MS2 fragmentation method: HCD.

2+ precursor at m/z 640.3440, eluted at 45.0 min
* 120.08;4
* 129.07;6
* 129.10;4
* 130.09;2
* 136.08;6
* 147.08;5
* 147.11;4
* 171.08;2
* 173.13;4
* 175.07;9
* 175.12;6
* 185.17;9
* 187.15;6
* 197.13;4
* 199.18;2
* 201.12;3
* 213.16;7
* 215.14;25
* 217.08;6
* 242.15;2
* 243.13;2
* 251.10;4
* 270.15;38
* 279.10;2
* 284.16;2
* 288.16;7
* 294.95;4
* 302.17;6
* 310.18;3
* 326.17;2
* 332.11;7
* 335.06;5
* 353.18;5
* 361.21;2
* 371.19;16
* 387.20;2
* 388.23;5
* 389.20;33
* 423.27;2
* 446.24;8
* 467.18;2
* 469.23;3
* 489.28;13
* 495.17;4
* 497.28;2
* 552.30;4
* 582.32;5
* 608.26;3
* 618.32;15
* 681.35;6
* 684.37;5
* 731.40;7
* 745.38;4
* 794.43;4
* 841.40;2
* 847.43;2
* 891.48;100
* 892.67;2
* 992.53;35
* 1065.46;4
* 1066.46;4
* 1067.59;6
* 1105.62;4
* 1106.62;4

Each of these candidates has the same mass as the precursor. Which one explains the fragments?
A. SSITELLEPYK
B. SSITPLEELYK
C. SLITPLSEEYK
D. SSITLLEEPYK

Pick B, SSITPLEELYK.

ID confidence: confident, 99%
Annotation:
ion	m/z
y_1	147.11
y_2	310.18
y_3	423.27
y_4	552.30
y_5	681.35
y_6	794.43
y_7	891.48
y_7(2+)	446.24
y_8	992.53
y_9	1105.62
b_2	175.07
b_3	288.16
b_4	389.20
y_1-H2O	129.10
y_1-NH3	130.09
b_3-H2O	270.15
b_4-H2O	371.19
a_2	147.08
a_4	361.21
internal SI-CO	173.13
internal IT-CO	187.15
internal IT-H2O	197.13
internal SI	201.12
internal IT	215.14
internal LE	243.13
internal SIT-H2O	284.16
internal SIT	302.17
internal PLEE	469.23
internal PLEEL	582.32
internal PLEELY	745.38
imm Y	136.08
y_9 isotope	1106.62